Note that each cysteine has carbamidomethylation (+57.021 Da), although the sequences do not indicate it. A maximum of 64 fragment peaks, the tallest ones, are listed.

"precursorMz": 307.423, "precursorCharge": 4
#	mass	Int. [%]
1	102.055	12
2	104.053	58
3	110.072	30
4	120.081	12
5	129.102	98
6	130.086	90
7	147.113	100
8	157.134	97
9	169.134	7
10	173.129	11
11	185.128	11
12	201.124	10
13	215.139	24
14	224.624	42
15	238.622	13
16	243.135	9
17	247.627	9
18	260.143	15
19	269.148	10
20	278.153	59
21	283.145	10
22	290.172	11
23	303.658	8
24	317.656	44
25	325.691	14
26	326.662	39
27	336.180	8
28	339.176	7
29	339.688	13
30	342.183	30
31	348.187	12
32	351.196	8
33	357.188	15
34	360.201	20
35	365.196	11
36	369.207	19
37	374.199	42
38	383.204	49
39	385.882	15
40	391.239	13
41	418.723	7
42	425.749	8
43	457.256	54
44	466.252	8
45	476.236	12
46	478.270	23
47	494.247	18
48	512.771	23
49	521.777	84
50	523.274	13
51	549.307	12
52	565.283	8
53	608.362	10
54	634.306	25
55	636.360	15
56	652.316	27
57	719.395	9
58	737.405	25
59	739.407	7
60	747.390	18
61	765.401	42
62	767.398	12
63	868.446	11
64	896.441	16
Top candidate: AIEARHASLMK, 0.99
Modified residues: none; Calculated monoisotopic mass: 1225.6601 Da; Share of listed intensity explained: 58%; Backbone bonds with an ion: 8 of 10; Taxon: Homo sapiens
Identified fragments: y1+ 147.113, y1-H2O+ 129.102, a2+ 157.134, y1-NH3+ 130.086, y9++ 521.777, y2+ 278.153, immonium M 104.053, y8++ 457.256, immonium H 110.072, internal IE-CO 215.139, y4+ 478.270, y9-H2O++ 512.771, internal EARH 494.247, internal EAR 357.188, y10+++ 385.882, y2-H2O+ 260.143, y3+ 391.239, b6++ 339.688, immonium E 102.055, y9+++ 348.187, y5+ 549.307, internal SL-CO 173.129, b2+ 185.128, internal SL 201.124, internal IE 243.135, internal EAR-H2O 339.176, b8++ 418.723

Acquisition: Biological source: Homo sapiens. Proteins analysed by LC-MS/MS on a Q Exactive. Experimental condition: method: Q Exactive, LC-MS/MS. Protein digestion was performed with trypsin. Fragmented using HCD.